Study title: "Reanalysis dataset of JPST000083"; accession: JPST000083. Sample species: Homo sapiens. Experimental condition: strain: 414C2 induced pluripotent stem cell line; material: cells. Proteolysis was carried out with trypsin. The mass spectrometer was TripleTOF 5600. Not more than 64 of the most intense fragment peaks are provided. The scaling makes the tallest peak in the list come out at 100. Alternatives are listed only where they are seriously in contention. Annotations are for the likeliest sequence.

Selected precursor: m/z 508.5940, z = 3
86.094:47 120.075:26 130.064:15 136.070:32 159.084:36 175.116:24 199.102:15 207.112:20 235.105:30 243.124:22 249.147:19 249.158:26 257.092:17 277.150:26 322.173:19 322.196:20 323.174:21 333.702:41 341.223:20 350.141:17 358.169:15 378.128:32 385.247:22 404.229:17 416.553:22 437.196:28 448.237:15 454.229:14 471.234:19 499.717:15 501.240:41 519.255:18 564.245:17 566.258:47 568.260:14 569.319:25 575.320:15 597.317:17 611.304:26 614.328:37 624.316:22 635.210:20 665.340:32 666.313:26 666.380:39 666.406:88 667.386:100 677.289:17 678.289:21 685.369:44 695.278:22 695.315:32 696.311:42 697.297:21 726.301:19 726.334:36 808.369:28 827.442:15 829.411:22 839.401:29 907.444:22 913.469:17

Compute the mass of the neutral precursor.
That works out to 1522.760 Da: (m/z − 1.00728) × 3.

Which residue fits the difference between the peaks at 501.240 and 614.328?
The gap comes to 113.088. The residue that fits is leucine or isoleucine (L/I), residue mass 113.084.

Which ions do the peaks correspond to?
175.116	y(1)+
448.237	y(3)+
611.304	y(4)+
726.334	y(5)+
839.401	y(6)+
501.240	b(5)+
614.328	b(6)+
685.369	b(7)+
913.469	b(9)+
666.313	b(12)-H2O++
86.094	imm(L/I)

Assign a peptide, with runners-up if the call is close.
- RSGAELALDYLC[Carbamidomethyl]R 0.99

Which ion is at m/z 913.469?
Peak m/z 913.469 -> b(9)+: the first 9 residues (RSGAELALD), charge 1+.

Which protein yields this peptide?
Protein cholesin (CHLSN, Q9BRJ6), residues 96 to 108.

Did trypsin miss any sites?
Count: 1. Location: after R1.

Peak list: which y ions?
y1, y3, y4, y5 and y6.